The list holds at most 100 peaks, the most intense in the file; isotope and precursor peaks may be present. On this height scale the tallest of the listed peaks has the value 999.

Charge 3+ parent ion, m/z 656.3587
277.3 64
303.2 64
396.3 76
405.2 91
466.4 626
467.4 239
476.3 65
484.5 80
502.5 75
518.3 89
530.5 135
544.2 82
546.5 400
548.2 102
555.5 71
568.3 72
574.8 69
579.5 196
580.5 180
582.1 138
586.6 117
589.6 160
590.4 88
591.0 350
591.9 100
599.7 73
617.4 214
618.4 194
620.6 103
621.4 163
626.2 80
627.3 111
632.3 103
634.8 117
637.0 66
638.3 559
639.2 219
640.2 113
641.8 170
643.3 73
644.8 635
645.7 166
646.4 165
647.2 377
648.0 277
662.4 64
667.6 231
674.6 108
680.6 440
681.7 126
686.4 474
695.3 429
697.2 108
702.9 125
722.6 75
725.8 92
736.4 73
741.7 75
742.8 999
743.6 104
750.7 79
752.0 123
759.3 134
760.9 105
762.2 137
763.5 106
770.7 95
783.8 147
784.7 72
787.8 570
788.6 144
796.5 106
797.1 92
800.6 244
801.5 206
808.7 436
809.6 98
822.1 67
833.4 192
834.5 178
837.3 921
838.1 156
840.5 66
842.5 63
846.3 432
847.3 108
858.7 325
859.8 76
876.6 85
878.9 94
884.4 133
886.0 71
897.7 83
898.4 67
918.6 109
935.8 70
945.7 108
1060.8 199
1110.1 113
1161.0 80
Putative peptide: LYVGLAGLASDVQTLYQR [confident, 99%]
Modifications: none; Chemical formula: C89H143N23O27; Calculated mass: 1966.0524 Da; Precursor mass error: +1.0 ppm; Cleavages seen: 11 of 17; Source protein: Proteasome subunit beta (SELMODRAFT_266913, D8R370); Organism: Selaginella moellendorffii
Ions assigned:
- 277.3: b2
- 466.4: y3
- 467.4: y3 13C
- 546.5: b5
- 555.5: y9++
- 579.5: y4
- 591.0: y10++
- 644.8: b13++
- 662.4: y5-H2O
- 674.6: b7
- 680.6: y5
- 681.7: y5 13C
- 695.3: b14++
- 742.8: b15-H2O++
- 808.7: y6
- 809.6: y6 13C
- 846.3: y16++
- 858.7: b9
- 859.8: b9 13C
- 945.7: b10
- 1060.8: b11

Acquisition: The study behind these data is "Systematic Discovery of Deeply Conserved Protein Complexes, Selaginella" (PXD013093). Organism(s): Selaginella moellendorffii. The sample: run type: fraction series; material: green tissue; extract: native protein extract, size exclusion chromatography; fraction: SEC fraction 06. Peptides were generated by digestion with trypsin. Mass spectrometer: Orbitrap Fusion Lumos. Expect fragment mass errors of up to 0.5 m/z.